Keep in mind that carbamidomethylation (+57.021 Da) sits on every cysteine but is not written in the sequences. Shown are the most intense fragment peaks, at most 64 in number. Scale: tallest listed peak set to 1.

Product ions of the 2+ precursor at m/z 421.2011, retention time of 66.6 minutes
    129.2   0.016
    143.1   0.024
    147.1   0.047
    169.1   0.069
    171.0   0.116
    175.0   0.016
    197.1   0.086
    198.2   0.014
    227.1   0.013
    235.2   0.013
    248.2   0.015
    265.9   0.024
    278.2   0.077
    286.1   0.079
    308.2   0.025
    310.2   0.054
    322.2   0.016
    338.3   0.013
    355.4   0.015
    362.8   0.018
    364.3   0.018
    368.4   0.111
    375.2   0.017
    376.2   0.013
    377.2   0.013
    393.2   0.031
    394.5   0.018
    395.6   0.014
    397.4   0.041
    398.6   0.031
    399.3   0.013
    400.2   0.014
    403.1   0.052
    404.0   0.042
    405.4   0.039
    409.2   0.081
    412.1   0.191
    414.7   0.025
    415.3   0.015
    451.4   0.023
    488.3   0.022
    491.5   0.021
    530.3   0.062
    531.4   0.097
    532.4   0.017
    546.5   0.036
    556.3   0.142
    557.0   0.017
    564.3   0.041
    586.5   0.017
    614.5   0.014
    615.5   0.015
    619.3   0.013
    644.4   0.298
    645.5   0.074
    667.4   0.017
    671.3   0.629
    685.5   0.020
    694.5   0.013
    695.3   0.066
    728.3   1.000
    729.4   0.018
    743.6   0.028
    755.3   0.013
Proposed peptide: LGDFMMK (99%)
Calculated monoisotopic mass: 840.3874 Da
Precursor error: +0.3 ppm
Matched intensity: 59%
Cleavages seen: 6 of 6
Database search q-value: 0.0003
Protein: GTPase Era (era, P42182)
Protein positions: 73-79
Observed mass: 840.388 Da
Residues whose order the peaks leave open: none
Assignments:
| m/z | ion |
|---|---|
| 147.1 | y1+ |
| 278.2 | y2+ |
| 409.2 | y3+ |
| 556.3 | y4+ |
| 671.3 | y5+ |
| 728.3 | y6+ |
| 171.0 | b2+ |
| 286.1 | b3+ |
| 564.3 | b5+ |
| 695.3 | b6+ |
| 143.1 | a2+ |
| 412.1 | prec-H2O++ |
| 729.4 | y6+ iso1 |

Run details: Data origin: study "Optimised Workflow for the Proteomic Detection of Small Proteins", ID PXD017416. The specimen is from Bacillus subtilis subsp. subtilis str. 168. The sample was digested using trypsin. The method of fragmentation was CID. Fragment masses are of low resolution, good to about 0.5 m/z.